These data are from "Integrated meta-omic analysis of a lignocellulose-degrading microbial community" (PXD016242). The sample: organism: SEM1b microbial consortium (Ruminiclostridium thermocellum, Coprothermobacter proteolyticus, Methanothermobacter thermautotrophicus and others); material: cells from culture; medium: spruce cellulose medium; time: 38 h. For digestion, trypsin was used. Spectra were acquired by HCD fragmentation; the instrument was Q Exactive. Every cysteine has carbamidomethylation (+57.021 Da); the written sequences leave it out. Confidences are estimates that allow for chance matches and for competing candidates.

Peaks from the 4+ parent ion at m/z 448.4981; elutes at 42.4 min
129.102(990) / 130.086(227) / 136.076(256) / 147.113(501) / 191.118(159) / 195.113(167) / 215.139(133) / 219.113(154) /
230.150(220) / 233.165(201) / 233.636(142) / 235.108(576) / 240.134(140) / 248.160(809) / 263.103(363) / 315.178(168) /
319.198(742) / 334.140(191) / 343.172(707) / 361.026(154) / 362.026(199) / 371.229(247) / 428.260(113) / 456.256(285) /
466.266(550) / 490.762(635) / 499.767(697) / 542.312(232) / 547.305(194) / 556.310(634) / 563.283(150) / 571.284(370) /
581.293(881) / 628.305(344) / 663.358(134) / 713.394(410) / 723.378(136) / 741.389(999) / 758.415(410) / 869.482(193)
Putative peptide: RGELDGIKELVDFATK (secure)
Chemical formula: C79H131N21O26
Calculated monoisotopic mass: 1789.9574 Da
Error: +3.3 ppm
Intensity explained: 87%
Bond coverage: 13 of 15
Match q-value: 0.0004
Organism: Acetivibrio thermocellus
Order taken from the database: R1-E3
Peak identities:
  147.113 y1
  248.160 y2
  319.198 y3
  466.266 y4
  233.636 y4^2+
  581.293 y5
  343.172 b3
  456.256 b4
  571.284 b5
  628.305 b6
  741.389 b7
  869.482 b8
  499.767 b9^2+
  556.310 b10^2+
  663.358 b12^2+
  129.102 y1-18
  130.086 y1-17
  230.150 y2-18
  563.283 y5-18
  723.378 b7-18
  490.762 b9-18^2+
  547.305 b10-18^2+
  315.178 a3
  428.260 a4
  713.394 a7
  191.118 internal FA-28
  219.113 internal FA
  235.108 internal DF-28
  263.103 internal DF
  334.140 internal DFA
  371.229 internal IKE